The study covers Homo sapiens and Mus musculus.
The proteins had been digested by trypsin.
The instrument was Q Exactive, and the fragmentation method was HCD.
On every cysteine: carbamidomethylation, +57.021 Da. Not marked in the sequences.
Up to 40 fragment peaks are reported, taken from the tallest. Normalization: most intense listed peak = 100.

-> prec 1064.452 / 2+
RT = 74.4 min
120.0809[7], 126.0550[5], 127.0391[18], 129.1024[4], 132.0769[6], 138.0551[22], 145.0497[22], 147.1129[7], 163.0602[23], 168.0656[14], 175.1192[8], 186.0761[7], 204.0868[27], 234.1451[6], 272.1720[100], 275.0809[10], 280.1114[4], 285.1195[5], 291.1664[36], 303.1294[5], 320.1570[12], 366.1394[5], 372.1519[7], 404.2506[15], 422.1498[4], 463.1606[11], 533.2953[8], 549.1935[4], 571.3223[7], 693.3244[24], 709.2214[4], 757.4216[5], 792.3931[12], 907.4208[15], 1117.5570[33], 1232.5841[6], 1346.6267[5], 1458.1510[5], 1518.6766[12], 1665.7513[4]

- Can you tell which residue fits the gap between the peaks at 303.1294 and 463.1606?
  The spacing comes out at 160.0312. That corresponds to cysteine (C) with carbamidomethylation, residue mass 160.0306.

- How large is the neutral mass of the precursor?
  It is 2126.889 Da, since (m/z − 1.00728) × 2 gives that value.

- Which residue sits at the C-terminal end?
  That is lysine (K).

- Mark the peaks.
  147.1129 (y1+), 234.1451 (y2+), 291.1664 (y3+), 404.2506 (y4+), 533.2953 (y5+), 693.3244 (y6+), 792.3931 (y7+), 907.4208 (y8+), 1117.5570 (y10+), 1232.5841 (y11+), 1346.6267 (y12+), 1518.6766 (y14+), 1665.7513 (y15+), 303.1294 (b3+), 463.1606 (b4+), 129.1024 (y1-H2O+), 285.1195 (b3-H2O+), 422.1498 (int NCF), 120.0809 (F immonium)

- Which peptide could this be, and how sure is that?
  STNCFGDNDPIDVCEIGSK, high

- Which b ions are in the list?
  b3 and b4.

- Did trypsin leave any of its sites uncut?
  No, none.